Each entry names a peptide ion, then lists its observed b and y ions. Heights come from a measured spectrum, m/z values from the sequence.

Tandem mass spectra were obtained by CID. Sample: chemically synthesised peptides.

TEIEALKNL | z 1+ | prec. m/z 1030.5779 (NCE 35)
m/z 899.483 I 1.000 "b8"
m/z 657.345 I 0.837 "b6"
m/z 544.261 I 0.450 "b5"
m/z 800.488 I 0.293 "y7"
m/z 374.240 I 0.195 "y3"
m/z 558.361 I 0.195 "y5"
m/z 785.440 I 0.184 "b7"
m/z 487.324 I 0.141 "y4"
m/z 687.404 I 0.090 "y6"
m/z 473.224 I 0.080 "b4"
m/z 344.182 I 0.066 "b3"
m/z 929.530 I 0.003 "y8"

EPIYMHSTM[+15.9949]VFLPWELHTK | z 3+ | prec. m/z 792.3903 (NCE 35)
m/z 910.478 I 1.000 "y7"
m/z 455.743 I 0.344 "y7^2"
m/z 676.804 I 0.188 "b11^2"
m/z 733.346 I 0.119 "b12^2"
m/z 512.285 I 0.111 "y8^2"
m/z 1023.562 I 0.104 "y8"
m/z 585.819 I 0.096 "y9^2"
m/z 813.425 I 0.093 "y6"
m/z 1170.631 I 0.093 "y9"
m/z 603.270 I 0.078 "b10^2"
m/z 1018.492 I 0.063 "y16^2"
m/z 936.960 I 0.062 "y15^2"
m/z 771.349 I 0.057 "b6"
m/z 1106.464 I 0.050 "b9"
m/z 1064.505 I 0.049 "b17^2"
m/z 498.303 I 0.048 "y4"
m/z 634.291 I 0.047 "b5"
m/z 627.346 I 0.046 "y5"
m/z 939.434 I 0.043 "b15^2"
m/z 386.178 I 0.038 "b6^2"
m/z 1075.034 I 0.033 "y17^2"
m/z 635.353 I 0.029 "y10^2"
m/z 1465.685 I 0.026 "b12"
m/z 1123.560 I 0.026 "y18^2"
m/z 1115.029 I 0.026 "b18^2"
m/z 385.219 I 0.025 "y3"
m/z 553.736 I 0.024 "b9^2"
m/z 503.250 I 0.024 "b4"
m/z 959.429 I 0.023 "b8"
m/z 871.440 I 0.023 "y14^2"
m/z 1269.699 I 0.021 "y10"
m/z 874.912 I 0.020 "b14^2"
m/z 480.218 I 0.020 "b8^2"
m/z 1352.601 I 0.019 "b11"
m/z 1205.533 I 0.019 "b10"
m/z 340.187 I 0.016 "b3"
m/z 708.871 I 0.015 "y11^2"
m/z 858.381 I 0.012 "b7"
m/z 248.160 I 0.010 "y2"
m/z 995.976 I 0.007 "b16^2"
m/z 802.911 I 0.006 "y13^2"
m/z 227.103 I 0.003 "b2"
m/z 314.177 I 0.003 "y5^2"
m/z 407.216 I 0.001 "y6^2"

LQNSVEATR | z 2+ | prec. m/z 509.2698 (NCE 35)
m/z 776.390 I 1.000 "y7"
m/z 242.150 I 0.321 "b2"
m/z 476.246 I 0.249 "y4"
m/z 662.347 I 0.148 "y6"
m/z 575.315 I 0.122 "y5"
m/z 347.204 I 0.083 "y3"
m/z 452.728 I 0.073 "y8^2"
m/z 542.293 I 0.068 "b5"
m/z 443.225 I 0.063 "b4"
m/z 356.193 I 0.048 "b3"
m/z 276.167 I 0.031 "y2"
m/z 671.336 I 0.024 "b6"
m/z 843.421 I 0.021 "b8"
m/z 175.119 I 0.018 "y1"
m/z 742.373 I 0.013 "b7"
m/z 904.448 I 0.010 "y8"
m/z 388.698 I 0.001 "y7^2"
m/z 331.677 I 0.001 "y6^2"

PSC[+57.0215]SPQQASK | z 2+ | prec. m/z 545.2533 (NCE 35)
m/z 453.211 I 1.000 "y8^2"
m/z 432.155 I 0.754 "b4"
m/z 905.415 I 0.620 "y8"
m/z 745.384 I 0.463 "y7"
m/z 658.352 I 0.449 "y6"
m/z 496.727 I 0.305 "y9^2"
m/z 561.299 I 0.272 "y5"
m/z 345.123 I 0.223 "b3"
m/z 856.362 I 0.158 "b8"
m/z 234.145 I 0.129 "y2"
m/z 943.394 I 0.068 "b9"
m/z 785.325 I 0.055 "b7"
m/z 373.196 I 0.049 "y7^2"
m/z 992.447 I 0.036 "y9"
m/z 185.092 I 0.035 "b2"

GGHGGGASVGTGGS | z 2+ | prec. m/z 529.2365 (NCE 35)
m/z 476.715 I 1.000 "b13^2"
m/z 477.230 I 1.000 "y6"
m/z 680.311 I 0.893 "b9"
m/z 378.162 I 0.528 "y5"
m/z 838.380 I 0.503 "b11"
m/z 494.211 I 0.435 "b7"
m/z 581.243 I 0.425 "b8"
m/z 737.333 I 0.364 "b10"
m/z 321.140 I 0.311 "y4"
m/z 448.204 I 0.245 "b12^2"
m/z 423.173 I 0.234 "b6"
m/z 564.262 I 0.218 "y7"
m/z 895.402 I 0.162 "b12"
m/z 366.152 I 0.085 "b5"
m/z 806.364 I 0.073 "y11"
m/z 220.093 I 0.065 "y3"
m/z 419.694 I 0.057 "b11^2"
m/z 635.299 I 0.036 "y8"
m/z 749.342 I 0.033 "y10"
m/z 309.131 I 0.033 "b4"
m/z 252.109 I 0.027 "b3"
m/z 692.321 I 0.014 "y9"
m/z 163.071 I 0.012 "y2"
m/z 952.423 I 0.010 "b13"

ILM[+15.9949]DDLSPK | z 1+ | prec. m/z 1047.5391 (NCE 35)
m/z 559.309 I 1.000 "y5"
m/z 804.381 I 0.833 "b7"
m/z 444.282 I 0.821 "y4"
m/z 901.434 I 0.499 "b8"
m/z 604.265 I 0.332 "b5"
m/z 331.198 I 0.312 "y3"
m/z 674.336 I 0.288 "y6"
m/z 821.371 I 0.252 "y7"
m/z 717.349 I 0.217 "b6"
m/z 934.455 I 0.064 "y8"
m/z 489.238 I 0.058 "b4"
m/z 374.211 I 0.017 "b3"

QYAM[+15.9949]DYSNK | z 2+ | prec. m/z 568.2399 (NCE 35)
m/z 626.278 I 1.000 "y5"
m/z 511.251 I 0.875 "y4"
m/z 510.202 I 0.862 "b4"
m/z 348.188 I 0.737 "y3"
m/z 422.679 I 0.572 "y7^2"
m/z 844.351 I 0.410 "y7"
m/z 773.313 I 0.326 "y6"
m/z 387.160 I 0.291 "y6^2"
m/z 261.156 I 0.197 "y2"
m/z 292.129 I 0.138 "b2"
m/z 625.229 I 0.124 "b5"
m/z 989.367 I 0.074 "b8"
m/z 363.166 I 0.063 "b3"
m/z 1007.414 I 0.048 "y8"
m/z 504.211 I 0.044 "y8^2"
m/z 788.292 I 0.040 "b6"
m/z 875.324 I 0.006 "b7"

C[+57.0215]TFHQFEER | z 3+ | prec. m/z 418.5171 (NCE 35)
m/z 496.733 I 1.000 "y7^2"
m/z 580.273 I 0.861 "y4"
m/z 304.162 I 0.345 "y2"
m/z 547.257 I 0.305 "y8^2"
m/z 433.204 I 0.304 "y3"
m/z 337.639 I 0.246 "b5^2"
m/z 175.119 I 0.202 "y1"
m/z 354.669 I 0.190 "y5^2"
m/z 546.213 I 0.175 "b4"
m/z 262.086 I 0.118 "b2"
m/z 708.331 I 0.099 "y5"
m/z 290.640 I 0.084 "y4^2"
m/z 475.695 I 0.072 "b7^2"
m/z 540.216 I 0.067 "b8^2"
m/z 674.271 I 0.060 "b5"
m/z 217.106 I 0.058 "y3^2"
m/z 423.199 I 0.057 "y6^2"
m/z 273.610 I 0.054 "b4^2"
m/z 821.340 I 0.009 "b6"
m/z 845.390 I 0.005 "y6"
m/z 152.584 I 0.005 "y2^2"

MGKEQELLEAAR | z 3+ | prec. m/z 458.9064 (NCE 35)
m/z 446.207 I 1.000 "b4"
m/z 446.236 I 1.000 "y4"
m/z 622.336 I 0.961 "y11^2"
m/z 559.320 I 0.687 "y5"
m/z 408.700 I 0.490 "b7^2"
m/z 317.164 I 0.451 "b3"
m/z 317.193 I 0.451 "y3"
m/z 565.282 I 0.367 "b10^2"
m/z 529.763 I 0.199 "b9^2"
m/z 529.777 I 0.199 "y9^2"
m/z 816.392 I 0.190 "b7"
m/z 280.164 I 0.153 "y5^2"
m/z 703.308 I 0.142 "b6"
m/z 672.404 I 0.093 "y6"
m/z 574.265 I 0.088 "b5"
m/z 246.156 I 0.073 "y2"
m/z 336.706 I 0.072 "y6^2"
m/z 175.119 I 0.058 "y1"
m/z 352.158 I 0.052 "b6^2"
m/z 593.825 I 0.046 "y10^2"
m/z 929.476 I 0.044 "b8"
m/z 929.505 I 0.044 "y8"
m/z 600.800 I 0.042 "b11^2"
m/z 801.446 I 0.033 "y7"
m/z 465.242 I 0.031 "b8^2"
m/z 465.256 I 0.031 "y8^2"
m/z 401.227 I 0.023 "y7^2"
m/z 223.607 I 0.021 "b4^2"
m/z 223.622 I 0.021 "y4^2"
m/z 287.636 I 0.017 "b5^2"
m/z 189.069 I 0.011 "b2"
m/z 159.086 I 0.010 "b3^2"
m/z 159.100 I 0.010 "y3^2"
m/z 1058.519 I 0.003 "b9"
m/z 1058.548 I 0.003 "y9"

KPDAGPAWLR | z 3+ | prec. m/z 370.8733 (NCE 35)
m/z 474.282 I 1.000 "y3"
m/z 319.169 I 0.702 "b7^2"
m/z 469.241 I 0.509 "b5"
m/z 283.650 I 0.461 "b6^2"
m/z 321.690 I 0.390 "y5^2"
m/z 237.645 I 0.333 "y3^2"
m/z 288.203 I 0.321 "y2"
m/z 412.208 I 0.208 "b8^2"
m/z 412.219 I 0.208 "b4"
m/z 545.319 I 0.204 "y4"
m/z 637.330 I 0.199 "b7"
m/z 175.119 I 0.082 "y1"
m/z 491.759 I 0.043 "y9^2"
m/z 642.372 I 0.019 "y5"
m/z 226.155 I 0.017 "b2"
m/z 350.200 I 0.016 "y6^2"
m/z 235.124 I 0.016 "b5^2"
m/z 341.182 I 0.014 "b3"
m/z 443.233 I 0.012 "y8^2"
m/z 385.719 I 0.006 "y7^2"
m/z 823.410 I 0.005 "b8"
m/z 144.605 I 0.003 "y2^2"
m/z 566.293 I 0.002 "b6"
m/z 171.095 I 0.002 "b3^2"
m/z 273.163 I 0.002 "y4^2"
m/z 206.613 I 0.001 "b4^2"
m/z 699.394 I 0.001 "y6"
m/z 770.431 I 0.001 "y7"
m/z 113.581 I 0.001 "b2^2"

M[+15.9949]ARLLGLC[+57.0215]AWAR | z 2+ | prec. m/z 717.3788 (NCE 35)
m/z 833.409 I 1.000 "y7"
m/z 1059.577 I 0.691 "y9"
m/z 663.303 I 0.515 "y5"
m/z 1002.522 I 0.515 "b9"
m/z 946.493 I 0.502 "y8"
m/z 1259.639 I 0.332 "b11"
m/z 643.861 I 0.270 "y11^2"
m/z 608.343 I 0.259 "y10^2"
m/z 658.370 I 0.210 "b6"
m/z 771.455 I 0.206 "b7"
m/z 503.272 I 0.201 "y4"
m/z 601.349 I 0.193 "b5"
m/z 931.485 I 0.178 "b8"
m/z 1188.602 I 0.174 "b10"
m/z 594.804 I 0.172 "b10^2"
m/z 776.387 I 0.140 "y6"
m/z 1286.715 I 0.127 "y11"
m/z 375.181 I 0.116 "b3"
m/z 488.265 I 0.116 "b4"
m/z 432.235 I 0.102 "y3"
m/z 501.765 I 0.070 "b9^2"
m/z 473.750 I 0.066 "y8^2"
m/z 530.292 I 0.060 "y9^2"
m/z 466.246 I 0.054 "b8^2"
m/z 246.156 I 0.048 "y2"
m/z 386.231 I 0.047 "b7^2"
m/z 388.697 I 0.044 "y6^2"
m/z 1215.678 I 0.036 "y10"
m/z 417.208 I 0.028 "y7^2"
m/z 219.080 I 0.027 "b2"
m/z 329.689 I 0.025 "b6^2"

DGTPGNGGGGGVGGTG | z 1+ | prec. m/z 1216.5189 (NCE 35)
m/z 943.423 I 1.000 "y13"
m/z 926.396 I 0.173 "b12"
m/z 1141.487 I 0.107 "b15"
m/z 1044.470 I 0.066 "y14"
m/z 675.306 I 0.063 "y10"
m/z 983.418 I 0.049 "b13"
m/z 1101.492 I 0.031 "y15"
m/z 1040.439 I 0.028 "b14"
m/z 846.370 I 0.023 "y12"
m/z 789.349 I 0.016 "y11"
m/z 618.284 I 0.015 "y9"
m/z 770.306 I 0.014 "b10"
m/z 827.328 I 0.011 "b11"
m/z 713.285 I 0.009 "b9"
m/z 504.241 I 0.007 "y7"
m/z 561.263 I 0.007 "y8"
m/z 542.221 I 0.004 "b6"
m/z 447.220 I 0.002 "y6"
m/z 390.198 I 0.001 "y5"

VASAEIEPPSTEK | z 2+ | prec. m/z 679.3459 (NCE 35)
m/z 658.341 I 1.000 "y6"
m/z 787.383 I 0.482 "y7"
m/z 700.351 I 0.363 "b7"
m/z 900.467 I 0.318 "y8"
m/z 571.309 I 0.217 "b6"
m/z 1029.510 I 0.136 "y9"
m/z 458.225 I 0.100 "b5"
m/z 594.293 I 0.085 "y11^2"
m/z 1187.579 I 0.053 "y11"
m/z 1100.547 I 0.035 "y10"
m/z 561.288 I 0.030 "y5"
m/z 377.203 I 0.028 "y3"
m/z 981.489 I 0.025 "b10"
m/z 797.404 I 0.023 "b8"
m/z 1211.579 I 0.020 "b12"
m/z 1082.536 I 0.019 "b11"
m/z 629.812 I 0.017 "y12^2"
m/z 329.182 I 0.017 "b4"
m/z 258.145 I 0.016 "b3"
m/z 515.259 I 0.009 "y9^2"
m/z 276.155 I 0.008 "y2"
m/z 550.777 I 0.007 "y10^2"
m/z 464.235 I 0.006 "y4"
m/z 894.457 I 0.005 "b9"
m/z 394.195 I 0.004 "y7^2"
m/z 450.737 I 0.003 "y8^2"
m/z 1258.616 I 0.002 "y12"

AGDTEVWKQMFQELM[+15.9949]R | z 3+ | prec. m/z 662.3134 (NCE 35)
m/z 706.844 I 1.000 "y10^2"
m/z 756.379 I 0.796 "y11^2"
m/z 692.340 I 0.644 "y5"
m/z 613.805 I 0.521 "y9^2"
m/z 820.900 I 0.504 "y12^2"
m/z 647.300 I 0.471 "b11^2"
m/z 564.281 I 0.445 "y4"
m/z 839.408 I 0.398 "y6"
m/z 573.251 I 0.317 "b6"
m/z 775.851 I 0.266 "b13^2"
m/z 871.424 I 0.244 "y13^2"
m/z 759.331 I 0.221 "b7"
m/z 435.238 I 0.214 "y3"
m/z 711.330 I 0.213 "b12^2"
m/z 474.183 I 0.200 "b5"
m/z 957.448 I 0.146 "y15^2"
m/z 832.393 I 0.134 "b14^2"
m/z 420.208 I 0.118 "y6^2"
m/z 508.246 I 0.117 "b9^2"
m/z 928.937 I 0.115 "y14^2"
m/z 887.426 I 0.104 "b8"
m/z 549.757 I 0.098 "y8^2"
m/z 1146.525 I 0.093 "b10"
m/z 970.448 I 0.074 "y7"
m/z 345.140 I 0.067 "b4"
m/z 905.911 I 0.067 "b15^2"
m/z 485.728 I 0.066 "y7^2"
m/z 322.154 I 0.063 "y2"
m/z 1015.484 I 0.057 "b9"
m/z 244.093 I 0.046 "b3"
m/z 346.673 I 0.043 "y5^2"
m/z 1293.593 I 0.025 "b11"
m/z 444.217 I 0.023 "b8^2"
m/z 1098.507 I 0.019 "y8"
m/z 1226.602 I 0.003 "y9"
m/z 218.123 I 0.003 "y3^2"